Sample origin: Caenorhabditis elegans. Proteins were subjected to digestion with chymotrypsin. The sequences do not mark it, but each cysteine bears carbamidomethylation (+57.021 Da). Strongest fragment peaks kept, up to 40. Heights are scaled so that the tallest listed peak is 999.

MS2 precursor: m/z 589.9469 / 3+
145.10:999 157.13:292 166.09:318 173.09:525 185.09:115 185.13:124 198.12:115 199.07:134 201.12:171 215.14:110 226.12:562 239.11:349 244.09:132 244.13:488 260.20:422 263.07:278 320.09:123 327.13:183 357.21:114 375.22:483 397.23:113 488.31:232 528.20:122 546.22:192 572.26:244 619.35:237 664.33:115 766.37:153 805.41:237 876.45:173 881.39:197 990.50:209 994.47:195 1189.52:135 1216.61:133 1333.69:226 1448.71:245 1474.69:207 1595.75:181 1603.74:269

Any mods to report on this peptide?
Yes. To be listed: oxidation on M3.

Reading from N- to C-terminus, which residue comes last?
L/I, that is, leucine or isoleucine.

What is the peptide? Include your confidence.
TAM[Oxidation]DGASKNAGEMIDKL
P(correct): 99%
Competing matches: -

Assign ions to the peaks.
a2 (145.10), b2 (173.09), internal DGA (244.09), internal DK (244.13), y2 (260.20), internal M[Oxidation]D (263.07), internal M[Oxidation]DG (320.09), y3-H2O (357.21), y3 (375.22), y4 (488.31), y5 (619.35), y7 (805.41), y8 (876.45), y9 (990.50), y13 (1333.69), y14 (1448.71), y15 (1595.75)

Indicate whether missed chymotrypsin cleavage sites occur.
No, none.

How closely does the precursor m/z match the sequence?
Computed m/z 589.9466, giving +0.6 ppm error.